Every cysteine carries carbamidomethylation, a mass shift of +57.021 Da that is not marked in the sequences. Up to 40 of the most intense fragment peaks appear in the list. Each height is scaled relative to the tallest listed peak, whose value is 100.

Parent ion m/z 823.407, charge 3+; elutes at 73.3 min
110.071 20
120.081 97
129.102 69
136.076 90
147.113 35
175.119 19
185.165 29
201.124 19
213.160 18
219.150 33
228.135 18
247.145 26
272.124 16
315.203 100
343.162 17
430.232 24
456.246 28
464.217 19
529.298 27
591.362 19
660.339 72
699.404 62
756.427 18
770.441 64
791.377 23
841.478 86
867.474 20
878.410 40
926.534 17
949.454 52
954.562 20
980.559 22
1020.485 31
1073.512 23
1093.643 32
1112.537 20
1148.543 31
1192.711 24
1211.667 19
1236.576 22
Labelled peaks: {"y1": 147.113, "y3": 315.203, "y4": 430.232, "y5": 529.298, "y7": 699.404, "y8": 770.441, "y9": 841.478, "y10": 954.562, "y2-NH3": 201.124, "a2": 129.102, "int IV-CO": 185.165, "int IV": 213.160, "imm. F": 120.081, "imm. Y": 136.076}
Rank 1: GVGFNALTEAYEDM(ox)IAAGIVDPAK [90%]
Modified residues: oxidation on M14 | Intensity explained: 52% | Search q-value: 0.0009 | Neutral mass: 2467.199 Da

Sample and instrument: Cleavage enzyme: trypsin. Instrument = Orbitrap Exploris 480; fragmentation = HCD.